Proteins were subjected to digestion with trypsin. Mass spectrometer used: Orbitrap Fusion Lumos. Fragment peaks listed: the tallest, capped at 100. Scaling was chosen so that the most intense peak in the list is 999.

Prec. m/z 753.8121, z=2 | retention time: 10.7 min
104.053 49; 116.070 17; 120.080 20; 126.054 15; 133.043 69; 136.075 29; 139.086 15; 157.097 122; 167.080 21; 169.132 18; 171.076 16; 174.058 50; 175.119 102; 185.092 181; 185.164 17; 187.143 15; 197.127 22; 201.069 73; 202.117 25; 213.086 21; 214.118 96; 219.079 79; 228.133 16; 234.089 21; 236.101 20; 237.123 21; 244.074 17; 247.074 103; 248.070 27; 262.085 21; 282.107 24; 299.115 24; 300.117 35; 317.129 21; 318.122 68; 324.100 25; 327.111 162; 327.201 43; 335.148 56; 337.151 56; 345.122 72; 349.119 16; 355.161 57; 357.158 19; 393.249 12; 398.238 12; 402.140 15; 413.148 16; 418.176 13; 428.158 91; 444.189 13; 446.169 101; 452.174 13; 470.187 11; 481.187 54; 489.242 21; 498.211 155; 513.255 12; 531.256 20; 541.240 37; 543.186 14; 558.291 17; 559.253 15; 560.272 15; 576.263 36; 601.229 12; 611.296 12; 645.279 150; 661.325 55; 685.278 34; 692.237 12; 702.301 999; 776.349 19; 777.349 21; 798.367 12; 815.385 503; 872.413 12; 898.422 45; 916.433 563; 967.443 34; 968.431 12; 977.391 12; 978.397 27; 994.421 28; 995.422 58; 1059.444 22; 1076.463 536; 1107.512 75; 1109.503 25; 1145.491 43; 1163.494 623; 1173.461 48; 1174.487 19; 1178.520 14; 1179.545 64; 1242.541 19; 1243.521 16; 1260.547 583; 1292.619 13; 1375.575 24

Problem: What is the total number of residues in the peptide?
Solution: Number of residues: 12.

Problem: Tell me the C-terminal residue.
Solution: Arginine, i.e. R.

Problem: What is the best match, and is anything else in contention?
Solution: MDPSC(+57.02)TIGFYC(+57.02)R, probability 99%

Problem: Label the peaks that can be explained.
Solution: 175.119 is y1 +R, 335.148 is y2 +C(+57.02), 498.211 is y3 +Y, 645.279 is y4 +F, 702.301 is y5 +G, 815.385 is y6 +I, 916.433 is y7 +T, 1076.463 is y8 +C(+57.02), 1163.494 is y9 +S, 1260.547 is y10 +P, 1375.575 is y11 +D, 247.074 is b2 +MD, 692.237 is b6, 318.122 is y2-NH3, 481.187 is y3-NH3, 685.278 is y5-NH3, 898.422 is y7-H2O, 1059.444 is y8-NH3, 1145.491 is y9-H2O, 1242.541 is y10-H2O, 1243.521 is y10-NH3, 413.148 is b4-H2O, 219.079 is a2, 157.097 is int(PS-CO), 167.080 is int(PS-H2O), 185.092 is int(PS), 213.086 is int(DP), 234.089 is int(C(+57.02)T-CO), 244.074 is int(C(+57.02)T-H2O), 248.070 is int(SC(+57.02)), 262.085 is int(C(+57.02)T), 282.107 is int(DPS-H2O), 300.117 is int(DPS), 324.100 is int(YC(+57.02)), 327.111 is int(PSC(+57.02)-H2O), 345.122 is int(PSC(+57.02)), 349.119 is int(SC(+57.02)T), 446.169 is int(PSC(+57.02)T), 559.253 is int(PSC(+57.02)TI), 104.053 is imm(M), 120.080 is imm(F), 133.043 is imm(C(cam)), 136.075 is imm(Y)